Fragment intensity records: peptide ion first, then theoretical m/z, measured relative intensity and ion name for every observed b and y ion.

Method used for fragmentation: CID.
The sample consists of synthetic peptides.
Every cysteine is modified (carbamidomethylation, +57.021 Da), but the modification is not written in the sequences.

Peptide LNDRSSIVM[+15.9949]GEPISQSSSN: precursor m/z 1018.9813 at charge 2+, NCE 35
499.262	5	b4+
522.215	5	y5+
586.294	5	b5+
609.247	19	y6+
609.793	5	b11++
658.319	1	b12++
673.326	5	b6+
722.332	2	y7+
758.377	5	b14++
786.410	25	b7+
819.384	81	y8+
847.904	1	y16++
885.479	32	b8+
905.418	4	y17++
948.427	3	y9+
962.439	3	y18++
1005.448	10	y10+
1032.514	13	b9+
1089.536	3	b10+
1152.484	16	y11+
1218.578	100	b11+
1251.552	14	y12+
1315.631	2	b12+
1364.636	4	y13+
1428.715	50	b13+
1451.668	2	y14+
1515.747	7	b14+
1538.700	1	y15+

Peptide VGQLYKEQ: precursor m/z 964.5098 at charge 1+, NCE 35
285.156	2	b3+
398.240	7	b4+
404.214	17	y3+
561.303	34	b5+
567.277	19	y4+
680.361	9	y5+
689.398	18	b6+
808.420	3	y6+
818.441	100	b7+
865.441	2	y7+

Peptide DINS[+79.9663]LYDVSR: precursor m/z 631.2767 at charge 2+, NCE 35
229.118	12	b2+
262.151	43	y2+
320.158	15	y5++
343.161	11	b3+
361.219	27	y3+
460.200	8	y7++
476.246	81	y4+
510.160	11	b4+
517.221	85	y8++
573.763	100	y9++
639.310	69	y5+
752.394	20	y6+
786.307	14	b6+
901.334	24	b7+
919.392	19	y7+
1000.402	22	b8+
1033.435	25	y8+
1087.434	9	b9+

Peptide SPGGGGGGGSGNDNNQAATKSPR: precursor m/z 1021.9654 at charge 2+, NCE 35
359.204	16	y3+
487.299	4	y4+
527.221	1	b8+
584.242	2	b9+
588.346	19	y5+
659.383	15	y6+
671.274	2	b10+
730.421	18	y7+
787.369	1	y16++
842.339	2	b12+
844.391	11	y18++
858.479	6	y8+
872.901	5	y19++
886.383	2	b21++
901.412	33	y20++
929.923	100	y21++
934.910	1	b22++
957.366	41	b13+
972.522	11	y9+
978.449	15	y22++
1071.409	3	b14+
1086.565	62	y10+
1185.452	3	b15+
1201.592	11	y11+
1313.510	4	b16+
1315.635	2	y12+
1372.656	10	y13+
1384.547	2	b17+
1455.584	7	b18+
1459.688	2	y14+
1516.710	3	y15+
1556.632	1	b19+
1573.731	5	y16+
1630.753	1	y17+
1684.727	10	b20+
1858.839	3	y21+

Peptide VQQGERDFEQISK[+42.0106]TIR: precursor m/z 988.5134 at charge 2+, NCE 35
288.203	2	y2+
356.193	2	b3+
389.251	6	y3+
413.214	1	b4+
508.790	2	y8++
542.257	5	b5+
559.356	11	y4+
582.325	2	y9++
609.281	1	b10++
646.388	31	y5+
665.823	4	b11++
698.358	18	b6+
709.339	10	b12++
717.889	81	y11++
759.472	18	y6+
782.410	5	y12++
794.392	1	b13++
810.921	10	y13++
813.385	86	b7+
844.916	7	b14++
874.950	8	y14++
887.531	73	y7+
901.458	1	b15++
938.979	3	y15++
960.453	11	b8+
1016.573	19	y8+
1089.496	60	b9+
1163.642	100	y9+
1217.555	17	b10+
1278.669	36	y10+
1330.639	29	b11+
1417.671	17	b12+
1434.770	6	y11+
1587.776	11	b13+
1688.824	5	b14+
1801.908	12	b15+

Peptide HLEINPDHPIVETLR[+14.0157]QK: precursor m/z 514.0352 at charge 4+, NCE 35
186.796	5	y4+++
223.148	8	y3++
247.142	1	b4++
251.150	22	b2+
263.492	1	y6+++
275.171	1	y2+
279.690	1	y4++
296.515	1	y7+++
304.164	4	b5++
330.214	29	y5++
334.210	1	y8+++
352.690	3	b6++
366.561	15	y9+++
380.193	13	b3+
394.735	5	y6++
410.203	3	b7++
412.247	42	y10+++
422.559	3	b11+++
444.269	11	y7++
445.288	9	y3+
450.589	4	y11+++
465.574	6	b12+++
478.733	48	b8++
482.940	33	y12+++
493.277	24	b4+
499.256	21	b13+++
500.811	22	y8++
520.955	4	y13+++
527.259	5	b9++
549.338	100	y9++
558.372	9	y4+
558.649	6	y14+++
583.801	15	b10++
593.656	3	b15+++
601.664	8	y15+++
607.320	32	b5+
617.867	49	y10++
633.336	22	b11++
636.343	17	b16+++
639.358	9	y16+++
659.420	12	y5+
675.380	10	y11++
697.857	27	b12++
704.373	4	b6+
723.907	46	y12++
748.381	4	b13++
780.928	7	y13++
788.462	7	y6+
819.400	23	b7+
837.470	8	y14++
887.531	5	y7+
956.458	2	b8+
1000.615	1	y8+
1097.668	1	y9+